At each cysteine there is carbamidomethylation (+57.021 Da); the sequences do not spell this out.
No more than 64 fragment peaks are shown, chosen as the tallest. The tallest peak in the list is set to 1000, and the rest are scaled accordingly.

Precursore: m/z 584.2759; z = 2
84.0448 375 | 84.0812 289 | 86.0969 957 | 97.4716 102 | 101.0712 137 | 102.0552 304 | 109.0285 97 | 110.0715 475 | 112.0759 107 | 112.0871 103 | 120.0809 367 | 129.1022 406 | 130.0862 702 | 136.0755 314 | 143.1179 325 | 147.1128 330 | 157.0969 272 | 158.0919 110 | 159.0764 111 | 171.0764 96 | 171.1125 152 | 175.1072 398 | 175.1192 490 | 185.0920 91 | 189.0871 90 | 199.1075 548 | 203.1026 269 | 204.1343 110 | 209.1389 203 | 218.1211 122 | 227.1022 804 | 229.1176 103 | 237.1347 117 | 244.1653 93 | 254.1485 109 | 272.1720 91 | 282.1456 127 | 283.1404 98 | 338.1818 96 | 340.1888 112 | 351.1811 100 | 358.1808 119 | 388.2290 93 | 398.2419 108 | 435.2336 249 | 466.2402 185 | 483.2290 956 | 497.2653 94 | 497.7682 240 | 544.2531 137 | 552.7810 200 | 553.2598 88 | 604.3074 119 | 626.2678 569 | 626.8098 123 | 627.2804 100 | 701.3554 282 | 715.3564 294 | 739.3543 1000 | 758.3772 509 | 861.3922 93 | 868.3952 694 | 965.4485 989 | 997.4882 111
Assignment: TTPEICYQR (very strong)
Modified residues: only the fixed ones
Matched intensity: 55%
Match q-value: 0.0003
Protein's organism: Mus musculus
Measured neutral mass: 1166.537 Da
What each peak is:
84.0448 375 = imm. E-H2O | 84.0812 289 = ? | 86.0969 957 = imm. L/I | 97.4716 102 = ? | 101.0712 137 = imm. Q | 102.0552 304 = imm. E | 109.0285 97 = ? | 110.0715 475 = ? | 112.0759 107 = ? | 112.0871 103 = imm. R-NH3 | 120.0809 367 = ? | 129.1022 406 = ? | 130.0862 702 = ? | 136.0755 314 = imm. Y | 143.1179 325 = ? | 147.1128 330 = ? | 157.0969 272 = ? | 158.0919 110 = y(1)-NH3+ | 159.0764 111 = ? | 171.0764 96 = ? | 171.1125 152 = TP-CO internal | 175.1072 398 = a(2)+ | 175.1192 490 = y(1)+ | 185.0920 91 = b(2)-H2O+ | 189.0871 90 = ? | 199.1075 548 = TP internal | 203.1026 269 = b(2)+ | 204.1343 110 = ? | 209.1389 203 = ? | 218.1211 122 = ? | 227.1022 804 = PE internal | 229.1176 103 = ? | 237.1347 117 = ? | 244.1653 93 = ? | 254.1485 109 = ? | 272.1720 91 = ? | 282.1456 127 = b(3)-H2O+ | 283.1404 98 = ? | 338.1818 96 = ? | 340.1888 112 = PEI internal | 351.1811 100 = ? | 358.1808 119 = ? | 388.2290 93 = ? | 398.2419 108 = ? | 435.2336 249 = ? | 466.2402 185 = y(3)+ | 483.2290 956 = y(7)++ | 497.2653 94 = ? | 497.7682 240 = ? | 544.2531 137 = ? | 552.7810 200 = ? | 553.2598 88 = ? | 604.3074 119 = ? | 626.2678 569 = y(4)+ | 626.8098 123 = ? | 627.2804 100 = ? | 701.3554 282 = ? | 715.3564 294 = ? | 739.3543 1000 = y(5)+ | 758.3772 509 = ? | 861.3922 93 = ? | 868.3952 694 = y(6)+ | 965.4485 989 = y(7)+ | 997.4882 111 = ?

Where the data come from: Organism(s): Mus musculus. The sample: genotype: wild type. Proteins were digested with trypsin. Acquisition details: instrument Q Exactive Plus, fragmentation HCD.